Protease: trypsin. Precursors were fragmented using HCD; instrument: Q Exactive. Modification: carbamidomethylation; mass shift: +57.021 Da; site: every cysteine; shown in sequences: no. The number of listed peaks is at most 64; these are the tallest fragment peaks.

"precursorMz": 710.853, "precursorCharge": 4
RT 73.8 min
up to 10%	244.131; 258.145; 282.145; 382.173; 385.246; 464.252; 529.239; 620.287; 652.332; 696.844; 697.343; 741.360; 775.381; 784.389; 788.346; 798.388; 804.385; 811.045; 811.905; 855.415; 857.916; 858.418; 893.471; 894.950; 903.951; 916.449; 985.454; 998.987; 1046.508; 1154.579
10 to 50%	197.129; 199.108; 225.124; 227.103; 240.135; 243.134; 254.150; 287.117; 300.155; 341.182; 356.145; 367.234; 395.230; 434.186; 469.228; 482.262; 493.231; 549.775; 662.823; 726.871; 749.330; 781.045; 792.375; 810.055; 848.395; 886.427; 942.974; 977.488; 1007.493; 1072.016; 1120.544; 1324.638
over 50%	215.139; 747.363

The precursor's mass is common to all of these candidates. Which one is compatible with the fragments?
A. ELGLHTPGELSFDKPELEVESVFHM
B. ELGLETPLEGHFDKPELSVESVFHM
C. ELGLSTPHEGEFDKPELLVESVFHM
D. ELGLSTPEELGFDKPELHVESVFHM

D, that is, ELGLSTPEELGFDKPELHVESVFHM. Count the b and y ions that match: 9 for A, 9 for B, 13 for C and 24 for D.

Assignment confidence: 0.99
Fragment ions: y2 at 287.12; y3 at 434.19; y5 at 620.29; y6 at 749.33; y7 at 848.40; y8 at 985.45; y8(2+) at 493.23; y9(2+) at 549.78; y11 at 1324.64; y11(2+) at 662.82; y12(2+) at 726.87; y13(2+) at 784.39; y14(2+) at 857.92; y15(2+) at 886.43; y16(2+) at 942.97; y17(2+) at 1007.49; y18(2+) at 1072.02; y19(2+) at 1120.54; y19(3+) at 747.36; y20(3+) at 781.05; y21(3+) at 810.06; b2 at 243.13; b3 at 300.16; b21(2+) at 1154.58; y13-H2O(2+) at 775.38; y17-NH3(2+) at 998.99; b2-H2O at 225.12; b3-H2O at 282.15; b4-H2O at 395.23; b5-H2O at 482.26; a2 at 215.14; internal TP at 199.11; internal PE at 227.10; internal GLS-H2O at 240.14; internal DK at 244.13; internal GLS at 258.15; internal DKP at 341.18; internal PEE at 356.15; internal PEEL at 469.23; y14(2+) iso1 at 858.42